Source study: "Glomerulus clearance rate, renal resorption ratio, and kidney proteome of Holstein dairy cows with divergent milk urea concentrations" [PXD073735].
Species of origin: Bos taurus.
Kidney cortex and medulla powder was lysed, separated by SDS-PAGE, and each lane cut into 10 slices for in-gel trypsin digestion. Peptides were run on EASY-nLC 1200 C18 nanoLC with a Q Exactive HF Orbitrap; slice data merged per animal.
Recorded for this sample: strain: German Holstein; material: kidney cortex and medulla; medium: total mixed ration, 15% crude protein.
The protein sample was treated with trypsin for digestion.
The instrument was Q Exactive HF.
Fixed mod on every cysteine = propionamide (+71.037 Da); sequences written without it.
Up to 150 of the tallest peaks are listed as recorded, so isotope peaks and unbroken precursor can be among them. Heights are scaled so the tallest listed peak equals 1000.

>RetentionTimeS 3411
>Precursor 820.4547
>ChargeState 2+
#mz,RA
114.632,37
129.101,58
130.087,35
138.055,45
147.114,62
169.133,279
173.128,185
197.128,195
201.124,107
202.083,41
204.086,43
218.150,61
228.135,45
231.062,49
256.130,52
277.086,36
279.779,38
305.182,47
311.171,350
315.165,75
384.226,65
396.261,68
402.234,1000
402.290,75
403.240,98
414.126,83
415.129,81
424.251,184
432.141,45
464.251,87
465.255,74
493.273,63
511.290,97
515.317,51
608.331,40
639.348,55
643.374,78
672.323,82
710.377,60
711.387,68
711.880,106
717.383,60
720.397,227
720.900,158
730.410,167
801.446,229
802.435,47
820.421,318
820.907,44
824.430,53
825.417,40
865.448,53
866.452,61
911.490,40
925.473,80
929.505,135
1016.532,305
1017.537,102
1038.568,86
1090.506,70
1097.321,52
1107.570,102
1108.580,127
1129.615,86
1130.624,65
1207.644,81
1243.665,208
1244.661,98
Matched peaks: y1 +K = 147.114, y2 +A = 218.150, y3 +S = 305.182, y4 +P = 402.234, y5 +I = 515.317, y7 +GA = 643.374, y8 +S = 730.410, y9 +A = 801.446, y10 +Q = 929.505, y11 +S = 1016.532, y12 +L = 1129.615, y13 +N = 1243.665, y15++ +PV = 720.397, b2 +SI = 201.124, b5 +PVN = 511.290, y1-H2O = 129.101, y1-NH3 = 130.087, y4-H2O = 384.226, y10-H2O = 911.490, y15-H2O++ = 711.387, y15-NH3++ = 711.880, b5-H2O = 493.273, b12-H2O = 1107.570, a2 = 173.128, int(PV-CO) = 169.133, int(PV) = 197.128, int(NL) = 228.135, int(PSA) = 256.130, int(PVN) = 311.171, int(NLS) = 315.165, int(PVNLSQ) = 639.348, y4 iso1 = 403.240, y15++ iso1 = 720.900, y11 iso1 = 1017.537, b12-H2O iso1 = 1108.580, y12 iso1 = 1130.624, y13 iso1 = 1244.661
Call: SIPVNLSQASGAIPSAK
Confidence: high, 99%
Other possibilities: none
PTMs: none; Chemical formula: C71H122N20O24; Calculated monoisotopic mass: 1638.8941 Da; Precursor mass error: +0.5 ppm; Bonds covered: 13 of 16; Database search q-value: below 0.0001; Observed mass: 1638.895 Da; Stretches of unproven order: S1-I2, P3-V4, G11-A12